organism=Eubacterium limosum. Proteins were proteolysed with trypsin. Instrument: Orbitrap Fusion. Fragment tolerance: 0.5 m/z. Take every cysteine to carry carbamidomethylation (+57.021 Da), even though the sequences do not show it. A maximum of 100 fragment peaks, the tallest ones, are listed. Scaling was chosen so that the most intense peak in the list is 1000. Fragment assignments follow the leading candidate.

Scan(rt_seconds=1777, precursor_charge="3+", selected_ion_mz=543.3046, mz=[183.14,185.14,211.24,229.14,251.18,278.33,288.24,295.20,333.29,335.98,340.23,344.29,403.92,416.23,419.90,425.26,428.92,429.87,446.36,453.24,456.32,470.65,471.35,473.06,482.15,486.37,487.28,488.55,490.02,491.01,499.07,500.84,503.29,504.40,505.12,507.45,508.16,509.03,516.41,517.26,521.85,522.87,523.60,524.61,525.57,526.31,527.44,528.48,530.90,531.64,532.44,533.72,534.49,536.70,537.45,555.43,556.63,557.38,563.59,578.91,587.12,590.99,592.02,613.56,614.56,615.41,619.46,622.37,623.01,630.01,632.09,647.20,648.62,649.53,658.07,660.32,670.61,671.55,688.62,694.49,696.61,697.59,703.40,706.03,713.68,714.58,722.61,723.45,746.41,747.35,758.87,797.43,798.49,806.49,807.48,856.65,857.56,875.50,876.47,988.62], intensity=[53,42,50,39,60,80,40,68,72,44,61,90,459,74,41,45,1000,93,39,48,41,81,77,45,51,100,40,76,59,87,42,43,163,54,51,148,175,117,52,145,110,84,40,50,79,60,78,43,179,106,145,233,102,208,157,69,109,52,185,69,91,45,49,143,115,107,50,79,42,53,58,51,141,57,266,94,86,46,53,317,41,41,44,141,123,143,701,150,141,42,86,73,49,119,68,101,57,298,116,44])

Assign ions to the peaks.
| m/z | ion |
|---|---|
| 333.29 | y3 +SAR |
| 446.36 | y4 +I |
| 503.29 | y5 +G |
| 703.40 | y7 +AE |
| 587.12 | y11++ |
| 622.37 | y12++ +A |
| 658.07 | y13++ +A |
| 722.61 | y14++ +E |
| 185.14 | b2 +AL |
| 456.32 | b5 +EAA |
| 797.43 | b8 +DIL |
| 563.59 | b11++ +KAE |
| 648.62 | b13++ +GI |
| 537.45 | prec-H2O+++ |
| 504.40 | y5 isotope |

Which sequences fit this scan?
ALEAADILKAEGISAR
How sure: confident, 99%
Other candidates: n/a